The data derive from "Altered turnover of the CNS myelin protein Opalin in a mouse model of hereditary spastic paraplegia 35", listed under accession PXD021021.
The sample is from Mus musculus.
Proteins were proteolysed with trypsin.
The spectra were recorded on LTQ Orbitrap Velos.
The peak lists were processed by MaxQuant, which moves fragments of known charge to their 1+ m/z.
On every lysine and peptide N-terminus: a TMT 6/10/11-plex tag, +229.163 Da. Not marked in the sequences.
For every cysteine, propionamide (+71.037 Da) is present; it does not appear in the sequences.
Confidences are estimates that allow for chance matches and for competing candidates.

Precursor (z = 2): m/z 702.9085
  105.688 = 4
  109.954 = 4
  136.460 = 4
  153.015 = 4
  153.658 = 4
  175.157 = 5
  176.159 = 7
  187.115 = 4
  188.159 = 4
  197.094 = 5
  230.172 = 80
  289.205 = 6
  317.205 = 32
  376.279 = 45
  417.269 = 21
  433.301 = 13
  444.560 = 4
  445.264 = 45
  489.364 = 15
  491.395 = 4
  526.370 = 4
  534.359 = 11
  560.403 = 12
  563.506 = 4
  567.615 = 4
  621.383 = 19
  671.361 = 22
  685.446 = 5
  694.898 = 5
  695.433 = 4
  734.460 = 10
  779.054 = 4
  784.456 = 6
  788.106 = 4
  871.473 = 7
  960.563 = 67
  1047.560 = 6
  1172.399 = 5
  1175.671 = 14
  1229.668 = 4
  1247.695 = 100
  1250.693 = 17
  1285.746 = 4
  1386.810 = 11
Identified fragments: 376.28 = y1 +K, 433.30 = y2 +G, 621.38 = y4 +ST, 734.46 = y5 +L, 960.56 = y7 +PE, 317.21 = b1 +S, 445.26 = b2 +Q, 671.36 = b4 +PE, 871.47 = b6 +LS, 289.21 = a1, 417.27 = a2, 230.17 = intact tag
Peptide call: SQPELSTGK (very high)
Modified residues: only the fixed ones; Molecular formula: C55[13C]8H107N13[15N]2O20; Error: -0.1 ppm; Intensity explained: 56%; Cleavages seen: 7 of 8; Organism: Mus musculus; Observed mass: 1403.802 Da; Order not shown by the fragments: P3-E4